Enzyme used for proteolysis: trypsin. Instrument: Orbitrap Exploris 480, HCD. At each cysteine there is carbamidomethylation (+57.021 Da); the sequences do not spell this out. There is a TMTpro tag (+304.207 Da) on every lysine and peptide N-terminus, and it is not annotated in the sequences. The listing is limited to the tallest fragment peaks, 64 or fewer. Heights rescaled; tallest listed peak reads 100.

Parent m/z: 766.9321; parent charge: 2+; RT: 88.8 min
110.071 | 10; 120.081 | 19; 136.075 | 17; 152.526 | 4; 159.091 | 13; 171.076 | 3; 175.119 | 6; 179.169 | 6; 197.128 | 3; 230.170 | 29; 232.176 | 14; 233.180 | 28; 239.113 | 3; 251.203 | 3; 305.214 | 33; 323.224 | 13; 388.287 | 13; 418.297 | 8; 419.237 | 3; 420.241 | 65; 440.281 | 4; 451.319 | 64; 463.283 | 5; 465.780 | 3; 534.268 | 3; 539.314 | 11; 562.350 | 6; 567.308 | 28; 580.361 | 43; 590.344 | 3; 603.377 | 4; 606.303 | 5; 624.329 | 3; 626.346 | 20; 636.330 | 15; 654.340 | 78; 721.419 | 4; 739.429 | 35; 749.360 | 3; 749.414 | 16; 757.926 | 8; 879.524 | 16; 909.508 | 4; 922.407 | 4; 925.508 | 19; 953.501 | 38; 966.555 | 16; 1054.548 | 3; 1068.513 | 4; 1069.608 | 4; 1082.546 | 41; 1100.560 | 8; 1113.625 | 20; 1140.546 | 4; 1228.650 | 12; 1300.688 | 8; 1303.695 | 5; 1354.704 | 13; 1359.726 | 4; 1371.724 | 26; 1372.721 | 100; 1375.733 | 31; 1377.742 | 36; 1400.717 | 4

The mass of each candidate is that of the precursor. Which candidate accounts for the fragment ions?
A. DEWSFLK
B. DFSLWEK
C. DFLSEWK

Choice B, DFSLWEK. Matched ions (b and y): 4 for A, 10 for B and 6 for C.

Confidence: fairly confident
Ion assignments: immonium F at 120.081 | immonium W at 159.091 | tag ion at 305.214 | b1+ at 420.241 | y1+ at 451.319 | FSLW internal at 534.268 | a2+ at 539.314 | y2-H2O+ at 562.350 | b2+ at 567.308 | y2+ at 580.361 | a3+ at 626.346 | b3-H2O+ at 636.330 | b3+ at 654.340 | b4-H2O+ at 749.414 | precursor-H2O++ at 757.926 | y4+ at 879.524 | a5+ at 925.508 | b5+ at 953.501 | y5+ at 966.555 | a6+ at 1054.548 | b6+ at 1082.546 | y6+ at 1113.625